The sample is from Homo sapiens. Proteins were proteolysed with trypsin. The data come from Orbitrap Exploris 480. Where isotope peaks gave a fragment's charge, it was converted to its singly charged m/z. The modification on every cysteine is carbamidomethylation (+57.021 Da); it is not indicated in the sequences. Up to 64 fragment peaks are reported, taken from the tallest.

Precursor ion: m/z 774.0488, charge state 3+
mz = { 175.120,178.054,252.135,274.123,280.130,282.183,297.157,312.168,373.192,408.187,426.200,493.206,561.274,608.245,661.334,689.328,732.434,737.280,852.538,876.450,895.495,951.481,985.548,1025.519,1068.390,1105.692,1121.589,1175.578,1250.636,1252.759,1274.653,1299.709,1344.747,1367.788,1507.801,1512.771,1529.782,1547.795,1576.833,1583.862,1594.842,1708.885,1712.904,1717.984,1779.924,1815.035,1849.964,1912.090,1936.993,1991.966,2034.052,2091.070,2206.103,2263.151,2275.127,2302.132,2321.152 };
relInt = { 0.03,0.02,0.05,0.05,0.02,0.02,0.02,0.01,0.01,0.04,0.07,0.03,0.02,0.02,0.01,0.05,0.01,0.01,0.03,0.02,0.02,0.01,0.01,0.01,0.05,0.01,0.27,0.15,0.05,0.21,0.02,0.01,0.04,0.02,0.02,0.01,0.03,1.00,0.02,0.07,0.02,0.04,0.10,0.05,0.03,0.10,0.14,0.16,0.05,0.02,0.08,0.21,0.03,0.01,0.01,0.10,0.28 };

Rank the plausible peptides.
GGDGPSHESEDFPRPLVTLPGR
How sure: 99%
Could also be: -

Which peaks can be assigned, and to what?
175.120: y1, 312.168: y3-NH3, 608.245: b7, 852.538: y8, 1068.390: b11, 1105.692: y10, 1252.759: y11, 1367.788: y12, 1583.862: y14, 1712.904: y15, 1849.964: y16, 1936.993: y17, 1991.966: b19, 2034.052: y18, 2091.070: y19, 2206.103: y20